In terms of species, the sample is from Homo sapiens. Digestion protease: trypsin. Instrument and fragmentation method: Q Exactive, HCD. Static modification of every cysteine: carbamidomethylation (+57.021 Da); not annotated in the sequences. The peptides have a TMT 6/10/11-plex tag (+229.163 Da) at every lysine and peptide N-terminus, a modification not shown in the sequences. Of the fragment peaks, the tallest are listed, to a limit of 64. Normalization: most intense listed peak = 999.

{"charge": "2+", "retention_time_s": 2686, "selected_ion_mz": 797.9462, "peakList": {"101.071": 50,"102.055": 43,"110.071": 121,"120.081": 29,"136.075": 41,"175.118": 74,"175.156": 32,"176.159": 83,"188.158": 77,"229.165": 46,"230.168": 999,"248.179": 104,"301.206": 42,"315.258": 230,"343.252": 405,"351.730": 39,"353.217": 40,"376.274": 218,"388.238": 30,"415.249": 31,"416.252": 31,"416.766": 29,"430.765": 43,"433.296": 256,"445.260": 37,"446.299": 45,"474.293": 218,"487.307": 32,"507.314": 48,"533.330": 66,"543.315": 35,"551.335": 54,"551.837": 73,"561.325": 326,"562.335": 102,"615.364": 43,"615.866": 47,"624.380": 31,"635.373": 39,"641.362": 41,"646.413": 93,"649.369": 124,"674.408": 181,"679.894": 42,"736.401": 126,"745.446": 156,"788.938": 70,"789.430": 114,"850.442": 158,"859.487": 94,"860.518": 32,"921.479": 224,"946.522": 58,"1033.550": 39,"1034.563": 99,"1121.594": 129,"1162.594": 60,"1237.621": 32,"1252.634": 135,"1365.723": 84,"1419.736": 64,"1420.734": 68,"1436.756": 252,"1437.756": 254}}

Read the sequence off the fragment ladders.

Precursor: m/z 797.9462; charge: 2+; neutral mass: 1593.878 Da.

y series, C-terminal end first, starting from the mass of water plus a proton (19.018):
y1 376.274: +357.256 = K(+229.16)
y2 433.296: +57.022 = G
y3 562.335: +129.039 = E
y4 649.369: +87.034 = S
y5 736.401: +87.032 = S
y6 850.442: +114.041 = N
y7 921.479: +71.037 = A
y8 1034.563: +113.084 = L/I
y9 1121.594: +87.031 = S
y10 1252.634: +131.040 = M
How far from the last y ion to MH+? 342.25 = L/I with the terminal +229.16

b ladder from the N-terminus, baseline proton = 1.007:
b1 343.252: +342.245 = L/I with the terminal +229.16
b2 474.293: +131.041 = M
b3 561.325: +87.032 = S
b4 674.408: +113.083 = L/I
b5 745.446: +71.038 = A
b6 859.487: +114.041 = N
b7 946.522: +87.035 = S
b8 1033.550: +87.028 = S
b9 1162.594: +129.044 = E
Beyond the last b ion, up to the whole peptide (MH+, less water): 414.28 = a gap that could be G + K(+229.16)

The peptide in the match is LMSLANSSEGK, at 1593.880 Da by calculation. Telling L from I takes more than these masses.

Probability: 0.99
Matched peaks: 230.168 [cleaved tag], 343.252 [b1], 561.325 [b3], 433.296 [y2], 315.258 [a1], 921.479 [y7], 474.293 [b2], 376.274 [y1], 674.408 [b4], 850.442 [y6], 745.446 [b5], 1252.634 [y10], 1121.594 [y9], 736.401 [y5], 649.369 [y4], 789.430 [p-NH3^2+], 562.335 [y3], 1034.563 [y8], 859.487 [b6], 646.413 [a4], 788.938 [p-H2O^2+], 533.330 [a3], 1162.594 [b9], 946.522 [b7], 446.299 [a2], 102.055 [Imm-E], 1033.550 [b8], 543.315 [b3-H2O]